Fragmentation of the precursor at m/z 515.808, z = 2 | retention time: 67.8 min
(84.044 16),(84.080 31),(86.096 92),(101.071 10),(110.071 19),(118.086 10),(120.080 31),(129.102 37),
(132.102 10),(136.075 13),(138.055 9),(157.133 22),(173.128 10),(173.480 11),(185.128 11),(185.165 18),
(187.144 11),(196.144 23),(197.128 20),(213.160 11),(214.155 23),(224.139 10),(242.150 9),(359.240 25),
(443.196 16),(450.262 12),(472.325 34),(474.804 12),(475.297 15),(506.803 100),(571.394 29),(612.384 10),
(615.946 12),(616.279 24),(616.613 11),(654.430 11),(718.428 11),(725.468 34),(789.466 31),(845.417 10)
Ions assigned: 506.803: prec-H2O 2+; 86.096: Imm-L/I; 725.468: y7-CH4SO; 472.325: y4; 789.466: y7; 571.394: y5; 359.240: y3; 214.155: a2; 157.133: int. LA-CO; 185.165: int. VI-CO; 443.196: b4-NH3; 84.044: Imm-Q-NH3; 450.262: b8 2+; 654.430: y6-CH4SO; 185.128: int. LA; 213.160: int. VI; 718.428: y6; 132.102: y1; 101.071: a1; 224.139: b2-H2O; 242.150: b2
Peptide candidates:
  QLAM[Oxidation]VIARL | secure
PTMs: oxidation on M4
Molecular formula: C45H83N13O12S
Bond coverage: 6 of 8
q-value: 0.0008
Source protein: DmX-like protein 2 (DMXL2, Q8TDJ6)
Residues: 1749-1757
Protein's organism: Homo sapiens
Residues the ladder does not order: Q1-L2, A7-R8

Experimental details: The sample comes from Homo sapiens. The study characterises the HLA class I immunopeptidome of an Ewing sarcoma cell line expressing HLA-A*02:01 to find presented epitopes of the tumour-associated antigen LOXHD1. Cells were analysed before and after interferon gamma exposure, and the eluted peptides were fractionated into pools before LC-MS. Sample conditions: run type: fraction series; strain: SK-N-MC expressing HLA-A*02:01; material: cells; health: Ewing sarcoma; treatment: interferon gamma; dose: 100 IU/mL; time: 24 h; extract: HLA class I peptides (bb7.2 immunoprecipitation); fraction: 10. There was no protease digestion in this experiment. Fragmentation by HCD; spectra measured on Orbitrap Fusion.